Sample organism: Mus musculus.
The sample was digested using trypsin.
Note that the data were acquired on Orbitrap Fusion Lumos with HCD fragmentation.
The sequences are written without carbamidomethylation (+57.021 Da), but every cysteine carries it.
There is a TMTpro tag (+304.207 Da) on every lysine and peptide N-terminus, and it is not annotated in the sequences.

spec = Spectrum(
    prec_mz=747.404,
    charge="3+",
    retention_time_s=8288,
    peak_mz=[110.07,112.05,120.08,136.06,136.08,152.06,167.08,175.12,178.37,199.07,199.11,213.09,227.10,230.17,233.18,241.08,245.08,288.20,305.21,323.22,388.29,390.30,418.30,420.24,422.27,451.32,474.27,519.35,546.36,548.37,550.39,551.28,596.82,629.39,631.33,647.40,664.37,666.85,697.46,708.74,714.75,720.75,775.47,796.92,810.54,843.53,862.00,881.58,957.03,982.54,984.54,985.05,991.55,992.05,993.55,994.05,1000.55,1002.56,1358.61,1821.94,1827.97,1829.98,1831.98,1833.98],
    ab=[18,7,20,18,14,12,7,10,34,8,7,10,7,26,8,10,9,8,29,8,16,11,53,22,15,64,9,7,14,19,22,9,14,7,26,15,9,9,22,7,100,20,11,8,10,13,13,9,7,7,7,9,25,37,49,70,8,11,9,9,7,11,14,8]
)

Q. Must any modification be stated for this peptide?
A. Yes, the peptide has phosphorylation on S9.

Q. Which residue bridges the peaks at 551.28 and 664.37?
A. Measured gap 113.09 versus residue mass 113.08: a match to leucine or isoleucine (L/I).

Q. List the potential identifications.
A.
#1 DMLGSLRDS[+79.9663]ALFVK (prob. 0.85)
#2 DMLGS[+79.9663]LRDSALFVK (prob. 0.10)
Localization is not certain.

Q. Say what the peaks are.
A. {"714.75": "prec-H3PO4+++", "451.32": "y1", "305.21": "cleaved tag", "631.33": "b9-H3PO4++", "420.24": "b1", "550.39": "y2", "697.46": "y3", "120.08": "imm(F)", "596.82": "b8++", "862.00": "y13-H3PO4++", "810.54": "y4", "664.37": "b3", "881.58": "y5", "551.28": "b2", "666.85": "b10-H3PO4++", "796.92": "b12-H3PO4++"}

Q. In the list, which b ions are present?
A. b1, b2, b3 and b8.

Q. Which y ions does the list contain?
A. y1, y2, y3, y4 and y5.

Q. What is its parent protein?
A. Cdc42 effector protein 4 (Cdc42ep4, Q9JM96), residues 99 to 112.

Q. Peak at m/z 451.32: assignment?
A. Identity of m/z 451.32: y1 - the last residue (K), charge 1+.